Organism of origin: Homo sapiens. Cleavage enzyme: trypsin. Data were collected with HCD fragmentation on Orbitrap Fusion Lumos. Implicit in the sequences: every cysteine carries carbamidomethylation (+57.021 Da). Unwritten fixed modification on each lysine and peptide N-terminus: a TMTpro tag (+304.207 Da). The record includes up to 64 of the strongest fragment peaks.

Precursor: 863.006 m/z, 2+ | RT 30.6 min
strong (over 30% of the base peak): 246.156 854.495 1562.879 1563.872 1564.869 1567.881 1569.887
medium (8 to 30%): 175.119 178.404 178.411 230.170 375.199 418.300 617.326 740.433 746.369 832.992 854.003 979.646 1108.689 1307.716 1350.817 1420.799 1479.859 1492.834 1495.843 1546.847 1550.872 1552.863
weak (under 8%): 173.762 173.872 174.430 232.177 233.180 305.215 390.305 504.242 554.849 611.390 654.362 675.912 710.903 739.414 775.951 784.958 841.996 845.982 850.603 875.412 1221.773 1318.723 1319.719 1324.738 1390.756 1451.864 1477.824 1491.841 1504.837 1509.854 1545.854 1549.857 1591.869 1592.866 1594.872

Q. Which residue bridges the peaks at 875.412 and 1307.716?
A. That is a gap of 432.304, so it matches lysine (K) with a TMTpro tag (residue mass 432.302).

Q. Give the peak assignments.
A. y1 (175.119), y2 (246.156), y3 (375.199), y4 (504.242), y5 (617.326), y6 (746.369), y7 (875.412), y8 (1307.716), y8++ (654.362), b1 (418.300), b2 (850.603), b3 (979.646), b4 (1108.689), b4++ (554.849), b5 (1221.773), b5++ (611.390), b6 (1350.817), b6++ (675.912), b7 (1479.859), b7++ (740.433), b8++ (775.951), a1 (390.305), a7 (1451.864), prec-H2O++ (854.003), prec-NH3++ (854.495), cleaved tag (305.215)

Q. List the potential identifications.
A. LKEELEEAR 99%